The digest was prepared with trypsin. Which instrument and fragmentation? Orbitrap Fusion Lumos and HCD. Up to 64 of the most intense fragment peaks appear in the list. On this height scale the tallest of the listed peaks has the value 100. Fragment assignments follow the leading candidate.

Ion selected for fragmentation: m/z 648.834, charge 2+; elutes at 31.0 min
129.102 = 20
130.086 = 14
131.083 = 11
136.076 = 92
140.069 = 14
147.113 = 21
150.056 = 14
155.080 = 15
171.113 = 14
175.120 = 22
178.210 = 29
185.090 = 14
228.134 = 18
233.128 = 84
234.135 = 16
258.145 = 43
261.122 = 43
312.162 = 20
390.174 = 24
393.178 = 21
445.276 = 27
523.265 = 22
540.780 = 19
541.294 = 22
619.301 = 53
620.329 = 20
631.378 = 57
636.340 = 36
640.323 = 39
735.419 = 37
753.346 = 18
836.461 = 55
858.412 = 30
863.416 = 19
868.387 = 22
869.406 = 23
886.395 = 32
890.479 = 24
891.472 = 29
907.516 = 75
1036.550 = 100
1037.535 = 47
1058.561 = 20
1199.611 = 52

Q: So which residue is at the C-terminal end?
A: The residue is arginine (R).

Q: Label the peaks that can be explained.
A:
136.076,immonium Y
175.120,y1
233.128,a2
261.122,b2
523.265,y4
636.340,y5
640.323,parent-NH3^2
735.419,y6
836.461,y7
890.479,y8-NH3
907.516,y8
1036.550,y9
1199.611,y10

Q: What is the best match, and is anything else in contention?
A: PYEATVLYNAR (high)

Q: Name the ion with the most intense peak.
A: m/z 1036.550, ion y9, the last 9 residues (EATVLYNAR), charge 1+.